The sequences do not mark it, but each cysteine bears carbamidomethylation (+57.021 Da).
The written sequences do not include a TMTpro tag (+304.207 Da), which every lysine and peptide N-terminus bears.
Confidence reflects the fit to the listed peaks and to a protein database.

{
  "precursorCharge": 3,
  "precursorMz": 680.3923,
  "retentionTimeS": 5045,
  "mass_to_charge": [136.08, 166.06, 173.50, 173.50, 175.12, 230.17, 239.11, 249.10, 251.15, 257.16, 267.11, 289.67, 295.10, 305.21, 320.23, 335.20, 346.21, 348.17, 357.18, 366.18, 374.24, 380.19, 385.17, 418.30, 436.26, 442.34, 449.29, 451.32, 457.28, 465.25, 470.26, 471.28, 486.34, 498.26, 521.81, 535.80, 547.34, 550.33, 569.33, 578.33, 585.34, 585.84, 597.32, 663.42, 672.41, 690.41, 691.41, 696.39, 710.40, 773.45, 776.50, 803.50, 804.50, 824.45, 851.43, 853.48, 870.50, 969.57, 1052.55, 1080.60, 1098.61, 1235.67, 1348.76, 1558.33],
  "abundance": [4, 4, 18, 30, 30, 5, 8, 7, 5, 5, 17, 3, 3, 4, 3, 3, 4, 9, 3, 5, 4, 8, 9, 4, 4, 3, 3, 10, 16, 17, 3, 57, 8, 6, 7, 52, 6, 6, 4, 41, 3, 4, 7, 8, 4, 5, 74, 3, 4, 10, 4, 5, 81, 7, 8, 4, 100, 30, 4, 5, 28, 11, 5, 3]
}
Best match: CLLLHEVPTGEIVVR
Confidence: 99%
Next best: none
Error: -0.9 ppm; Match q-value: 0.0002; From protein: Intersectin-1 (Itsn1, Q9WVE9); Organism: Rattus norvegicus; Precursor neutral mass: 2038.155 Da
What each peak is:
175.12	y_1
486.34	y_4
672.41	y_6
773.45	y_7
870.50	y_8
969.57	y_9
1098.61	y_10
1235.67	y_11
1348.76	y_12
465.25	b_1
578.33	b_2
691.41	b_3
804.50	b_4
471.28	b_5^2
535.80	b_6^2
585.34	b_7^2
257.16	y_2-NH3
853.48	y_8-NH3
1080.60	y_10-H2O
550.33	a_2
663.42	a_3
776.50	a_4
239.11	int. HE-CO
249.10	int. HE-H2O
251.15	int. LH
267.11	int. HE
348.17	int. HEV-H2O
366.18	int. HEV
380.19	int. LHE
385.17	int. PTGE
498.26	int. PTGEI
597.32	int. PTGEIV
305.21	whole tag
585.84	b_7^2 isotope

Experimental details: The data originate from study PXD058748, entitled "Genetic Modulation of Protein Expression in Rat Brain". Organism of origin: Rattus norvegicus. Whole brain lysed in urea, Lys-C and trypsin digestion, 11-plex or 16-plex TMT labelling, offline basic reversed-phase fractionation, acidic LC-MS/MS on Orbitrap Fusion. Recorded for this sample: material: whole brain. Digestion enzyme: trypsin. Spectra were acquired by HCD fragmentation; the instrument was Orbitrap Fusion.